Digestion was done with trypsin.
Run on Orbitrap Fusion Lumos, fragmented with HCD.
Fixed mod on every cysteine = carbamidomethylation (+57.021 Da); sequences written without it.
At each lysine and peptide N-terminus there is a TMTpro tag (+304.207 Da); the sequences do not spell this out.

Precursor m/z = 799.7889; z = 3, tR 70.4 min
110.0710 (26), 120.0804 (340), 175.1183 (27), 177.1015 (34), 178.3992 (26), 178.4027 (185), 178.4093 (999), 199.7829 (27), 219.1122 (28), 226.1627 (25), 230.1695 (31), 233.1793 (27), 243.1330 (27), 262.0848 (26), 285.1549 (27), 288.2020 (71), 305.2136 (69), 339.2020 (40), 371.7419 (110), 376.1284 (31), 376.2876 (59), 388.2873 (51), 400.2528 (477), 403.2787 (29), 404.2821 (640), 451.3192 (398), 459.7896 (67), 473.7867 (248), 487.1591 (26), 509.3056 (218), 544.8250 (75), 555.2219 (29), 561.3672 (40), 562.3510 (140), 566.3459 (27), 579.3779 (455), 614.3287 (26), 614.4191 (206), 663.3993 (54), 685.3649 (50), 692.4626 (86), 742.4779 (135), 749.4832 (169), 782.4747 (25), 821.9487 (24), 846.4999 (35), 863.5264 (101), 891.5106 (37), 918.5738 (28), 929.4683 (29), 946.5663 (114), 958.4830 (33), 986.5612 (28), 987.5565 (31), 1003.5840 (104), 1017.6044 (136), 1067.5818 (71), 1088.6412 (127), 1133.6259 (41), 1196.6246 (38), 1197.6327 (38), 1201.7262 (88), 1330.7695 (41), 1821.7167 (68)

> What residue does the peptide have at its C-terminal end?
Lysine, symbol K.

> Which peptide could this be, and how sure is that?
VPLQGFAALEGM[Oxidation]NGIQK
ID confidence: very high

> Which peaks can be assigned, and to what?
imm. F 120.0804, internal FA 219.1122, y1++ 226.1627, internal LE 243.1330, internal M[Oxidation]N 262.0848, internal NGI 285.1549, intact tag 305.2136, internal PLQ 339.2020, internal GM[Oxidation]NG 376.1284, a1 376.2876, b1 404.2821, y1 451.3192, y2-H2O 561.3672, y2-NH3 562.3510, y2 579.3779, internal PLQGFA 614.3287, b3 614.4191, y3 692.4626, b4 742.4779, y4 749.4832, b5-NH3 782.4747, y5-NH3 846.4999, y5 863.5264, a6 918.5738, b6 946.5663, y7-CH4SO 1003.5840, b7 1017.6044, y7 1067.5818, b8 1088.6412, y8 1196.6246, y8 M+1 1197.6327, b9 1201.7262, b10 1330.7695

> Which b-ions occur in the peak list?
b1, b3, b4, b6, b7, b8, b9 and b10.